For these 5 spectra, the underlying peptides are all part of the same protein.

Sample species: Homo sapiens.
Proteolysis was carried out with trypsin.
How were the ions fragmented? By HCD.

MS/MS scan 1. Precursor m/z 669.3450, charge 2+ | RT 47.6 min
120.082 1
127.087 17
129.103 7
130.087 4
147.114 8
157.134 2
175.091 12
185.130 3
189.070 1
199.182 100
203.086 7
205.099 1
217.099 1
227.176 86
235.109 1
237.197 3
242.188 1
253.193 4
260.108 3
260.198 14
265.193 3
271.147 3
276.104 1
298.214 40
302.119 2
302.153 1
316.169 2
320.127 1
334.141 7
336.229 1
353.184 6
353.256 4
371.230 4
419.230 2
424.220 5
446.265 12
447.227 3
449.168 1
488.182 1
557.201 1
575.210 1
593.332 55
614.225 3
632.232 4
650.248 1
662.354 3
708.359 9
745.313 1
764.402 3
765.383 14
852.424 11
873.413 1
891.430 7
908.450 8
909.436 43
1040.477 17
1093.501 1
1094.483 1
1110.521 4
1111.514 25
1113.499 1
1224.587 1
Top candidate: LLAMGSGN[Deamidated]FGEIK
Posterior probability: 99%
Peak labels: 147.114 y1 | 260.198 y2 | 446.265 y4 | 593.332 y5 | 708.359 y6 | 765.383 y7 | 909.436 y9 | 1040.477 y10 | 1111.514 y11 | 227.176 b2 | 298.214 b3 | 129.103 y1-18 | 130.087 y1-17 | 242.188 y2-18 | 371.230 y3-18 | 891.430 y9-18 | 1093.501 y11-18 | 1094.483 y11-17 | 199.182 a2 | 157.134 internal-LA-28 | 175.091 internal-AM-28 | 185.130 internal-LA | 189.070 internal-MG | 203.086 internal-AM | 205.099 internal-FG | 260.108 internal-AMG | 276.104 internal-MGS | 316.169 internal-LAM | 320.127 internal-GN[Deamidated]F | 334.141 internal-FGE | 447.227 internal-FGEI | 449.168 internal-N[Deamidated]FGE | 120.082 immonium F

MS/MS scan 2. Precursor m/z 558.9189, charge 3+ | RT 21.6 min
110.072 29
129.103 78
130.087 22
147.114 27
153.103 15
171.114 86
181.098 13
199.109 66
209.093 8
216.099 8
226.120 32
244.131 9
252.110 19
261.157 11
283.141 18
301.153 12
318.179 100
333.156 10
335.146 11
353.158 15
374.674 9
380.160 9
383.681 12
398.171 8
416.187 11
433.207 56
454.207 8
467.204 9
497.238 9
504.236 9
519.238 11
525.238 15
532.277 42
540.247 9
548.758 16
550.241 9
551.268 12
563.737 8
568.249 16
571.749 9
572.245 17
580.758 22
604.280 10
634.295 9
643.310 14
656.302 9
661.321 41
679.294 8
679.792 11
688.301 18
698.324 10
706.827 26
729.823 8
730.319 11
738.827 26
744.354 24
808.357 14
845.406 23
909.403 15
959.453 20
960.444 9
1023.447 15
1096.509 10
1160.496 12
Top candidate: TPTSQHNTM[Oxidation]EVDGNK
Posterior probability: 99%
Peak labels: 147.114 y1 | 261.157 y2 | 318.179 y3 | 433.207 y4 | 532.277 y5 | 661.321 y6 | 808.357 y7 | 909.403 y8 | 1023.447 y9 | 1160.496 y10 | 580.758 y10(2+) | 688.301 y12(2+) | 738.827 y13(2+) | 525.238 y14(3+) | 199.109 b2 | 383.681 b7(2+) | 572.245 b10(2+) | 679.294 b12(2+) | 129.103 y1-18 | 130.087 y1-17 | 244.131 y2-17 | 301.153 y3-17 | 643.310 y6-18 | 744.354 y7-64 | 845.406 y8-64 | 959.453 y9-64 | 1096.509 y10-64 | 548.758 y10-64(2+) | 571.749 y10-18(2+) | 656.302 y12-64(2+) | 679.792 y12-17(2+) | 706.827 y13-64(2+) | 729.823 y13-18(2+) | 730.319 y13-17(2+) | 181.098 b2-18 | 497.238 b5-18 | 634.295 b6-18 | 374.674 b7-18(2+) | 171.114 a2 | 216.099 internal-SQ | 252.110 internal-HN | 335.146 internal-SQH-18 | 353.158 internal-SQH | 454.207 internal-TSQH | 467.204 internal-SQHN | 110.072 immonium H

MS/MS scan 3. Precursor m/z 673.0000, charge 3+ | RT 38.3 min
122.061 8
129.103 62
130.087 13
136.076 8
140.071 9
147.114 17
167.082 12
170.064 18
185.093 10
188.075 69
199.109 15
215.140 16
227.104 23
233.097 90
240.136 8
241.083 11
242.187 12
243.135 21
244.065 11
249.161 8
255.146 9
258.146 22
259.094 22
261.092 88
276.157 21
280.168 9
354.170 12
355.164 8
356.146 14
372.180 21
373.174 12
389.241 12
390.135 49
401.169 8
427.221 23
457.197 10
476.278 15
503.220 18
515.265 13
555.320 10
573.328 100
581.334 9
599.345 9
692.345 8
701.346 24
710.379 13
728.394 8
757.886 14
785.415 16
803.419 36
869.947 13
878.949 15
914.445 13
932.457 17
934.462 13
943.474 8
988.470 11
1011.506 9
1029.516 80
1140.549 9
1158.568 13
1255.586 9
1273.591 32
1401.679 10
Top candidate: MEELIKN[Deamidated]EPEETPSIEK
Posterior probability: 99%
Peak labels: 147.114 y1 | 276.157 y2 | 389.241 y3 | 476.278 y4 | 573.328 y5 | 803.419 y7 | 932.457 y8 | 1029.516 y9 | 515.265 y9(2+) | 1158.568 y10 | 1273.591 y11 | 1401.679 y12 | 701.346 y12(2+) | 757.886 y13(2+) | 878.949 y15(2+) | 943.474 y16(2+) | 261.092 b2 | 390.135 b3 | 503.220 b4 | 988.470 b8 | 129.103 y1-18 | 130.087 y1-17 | 258.146 y2-18 | 555.320 y5-18 | 785.415 y7-18 | 914.445 y8-18 | 1011.506 y9-18 | 1140.549 y10-18 | 1255.586 y11-18 | 692.345 y12-18(2+) | 869.947 y15-18(2+) | 934.462 y16-18(2+) | 233.097 a2 | 167.082 internal-PS-18 | 185.093 internal-PS | 199.109 internal-TP | 215.140 internal-EL-28 | 227.104 internal-EP | 241.083 internal-EE-18 | 242.187 internal-IK | 243.135 internal-EL | 259.094 internal-EE | 354.170 internal-EEL-18 | 355.164 internal-KN[Deamidated]E-18 | 356.146 internal-EPE | 372.180 internal-EEL | 373.174 internal-KN[Deamidated]E | 427.221 internal-PSIE | 457.197 internal-PEET

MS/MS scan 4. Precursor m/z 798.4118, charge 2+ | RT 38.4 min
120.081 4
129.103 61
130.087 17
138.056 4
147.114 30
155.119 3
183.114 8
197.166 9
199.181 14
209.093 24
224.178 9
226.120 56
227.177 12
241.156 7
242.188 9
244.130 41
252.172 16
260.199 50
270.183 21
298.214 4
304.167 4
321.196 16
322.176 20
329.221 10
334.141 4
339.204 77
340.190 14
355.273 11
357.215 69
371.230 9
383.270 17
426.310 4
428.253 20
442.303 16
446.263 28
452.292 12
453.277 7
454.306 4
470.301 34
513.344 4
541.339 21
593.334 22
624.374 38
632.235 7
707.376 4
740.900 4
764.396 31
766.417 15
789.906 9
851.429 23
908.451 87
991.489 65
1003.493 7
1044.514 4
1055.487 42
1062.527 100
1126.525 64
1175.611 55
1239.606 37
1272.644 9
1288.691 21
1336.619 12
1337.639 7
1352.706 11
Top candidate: DKLLAM[Oxidation]GSGNFGEIK
Posterior probability: 99%
Peak labels: 147.114 y1 | 260.199 y2 | 446.263 y4 | 593.334 y5 | 707.376 y6 | 764.396 y7 | 851.429 y8 | 908.451 y9 | 1055.487 y10 | 1126.525 y11 | 1239.606 y12 | 1352.706 y13 | 740.900 y14(2+) | 244.130 b2 | 357.215 b3 | 470.301 b4 | 541.339 b5 | 1003.493 b10 | 1336.619 b13 | 129.103 y1-18 | 130.087 y1-17 | 242.188 y2-18 | 371.230 y3-18 | 428.253 y4-18 | 991.489 y10-64 | 1062.527 y11-64 | 1175.611 y12-64 | 1288.691 y13-64 | 226.120 b2-18 | 339.204 b3-18 | 340.190 b3-17 | 452.292 b4-18 | 453.277 b4-17 | 624.374 b6-64 | 329.221 a3 | 442.303 a4 | 513.344 a5 | 766.417 parent-64(2+) | 789.906 parent-17(2+) | 199.181 internal-LL-28 | 227.177 internal-LL | 298.214 internal-LLA | 334.141 internal-FGE | 355.273 internal-KLL | 426.310 internal-KLLA | 120.081 immonium F

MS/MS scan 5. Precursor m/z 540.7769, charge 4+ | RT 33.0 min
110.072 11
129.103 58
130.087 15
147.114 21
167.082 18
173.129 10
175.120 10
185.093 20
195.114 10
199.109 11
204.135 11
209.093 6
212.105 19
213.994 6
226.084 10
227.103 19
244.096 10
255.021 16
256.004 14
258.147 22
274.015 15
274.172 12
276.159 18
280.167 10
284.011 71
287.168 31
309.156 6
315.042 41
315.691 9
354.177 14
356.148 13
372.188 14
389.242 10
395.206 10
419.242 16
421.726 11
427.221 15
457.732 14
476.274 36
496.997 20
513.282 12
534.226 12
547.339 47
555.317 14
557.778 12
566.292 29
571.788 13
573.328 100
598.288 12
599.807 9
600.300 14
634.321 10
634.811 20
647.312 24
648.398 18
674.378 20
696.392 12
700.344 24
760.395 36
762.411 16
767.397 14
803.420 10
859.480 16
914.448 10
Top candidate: KM[Oxidation]EELIKNEPEETPSIEK
Posterior probability: 99%
Peak labels: 147.114 y1 | 276.159 y2 | 389.242 y3 | 476.274 y4 | 573.328 y5 | 287.168 y5(2+) | 674.378 y6 | 803.420 y7 | 534.226 b4 | 647.312 b5 | 760.395 b6 | 566.292 b9(2+) | 129.103 y1-18 | 130.087 y1-17 | 258.147 y2-18 | 555.317 y5-18 | 914.448 y8-18 | 457.732 y8-18(2+) | 696.392 b6-64 | 372.188 b6-17(2+) | 557.778 b9-17(2+) | 356.148 internal-EPE | 427.221 internal-PSIE

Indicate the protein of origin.
Transcription factor SOX-5 (SOX5, P35711).

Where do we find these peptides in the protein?
TPTSQHNTMEVDGNK (82-96), KMEELIKNEPEETPSIEK (150-167), MEELIKNEPEETPSIEK (151-167), DKLLAMGSGNFGEIK (175-189), LLAMGSGNFGEIK (177-189).

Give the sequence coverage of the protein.
48 of its 763 residues (6%).